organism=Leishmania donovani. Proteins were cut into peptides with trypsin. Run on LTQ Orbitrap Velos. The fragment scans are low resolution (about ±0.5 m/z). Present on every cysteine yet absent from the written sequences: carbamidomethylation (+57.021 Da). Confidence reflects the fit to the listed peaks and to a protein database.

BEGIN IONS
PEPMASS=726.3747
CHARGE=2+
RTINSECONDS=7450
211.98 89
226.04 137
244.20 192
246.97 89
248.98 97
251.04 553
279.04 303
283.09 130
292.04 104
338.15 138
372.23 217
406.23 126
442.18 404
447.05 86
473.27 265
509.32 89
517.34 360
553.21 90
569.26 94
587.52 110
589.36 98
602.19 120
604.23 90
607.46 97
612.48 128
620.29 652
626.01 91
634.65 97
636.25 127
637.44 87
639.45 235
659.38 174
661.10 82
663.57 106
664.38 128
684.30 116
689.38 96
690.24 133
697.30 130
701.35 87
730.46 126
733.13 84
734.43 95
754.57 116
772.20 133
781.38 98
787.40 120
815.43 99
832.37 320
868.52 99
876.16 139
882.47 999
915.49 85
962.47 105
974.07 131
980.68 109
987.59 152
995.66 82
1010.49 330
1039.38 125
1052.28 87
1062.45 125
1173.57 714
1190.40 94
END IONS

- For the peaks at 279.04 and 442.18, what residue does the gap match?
  Spacing 163.14 -> tyrosine (Y), residue mass 163.06.

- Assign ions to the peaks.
  y2 +PK 244.20; y3 +K 372.23; y4 +T 473.27; y5 +F 620.29; y7 +YV 882.47; y8 +Q 1010.49; y9 +Y 1173.57; y9^2+ 587.52; b2 +MF 279.04; b3 +Y 442.18; b5 +QY 733.13; b6 +V 832.37; y2-H2O 226.04; y6-H2O 701.35; b4-NH3 553.21; b7-NH3 962.47; b8-H2O 1062.45; a2 251.04

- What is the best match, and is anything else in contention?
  {"MFYQYVFTKPK": "very strong"}

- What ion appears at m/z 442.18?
  The ion at m/z 442.18 is b3, corresponding to the first 3 residues (MFY), charge 1+.

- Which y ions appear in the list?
  y2, y3, y4, y5, y7, y8 and y9.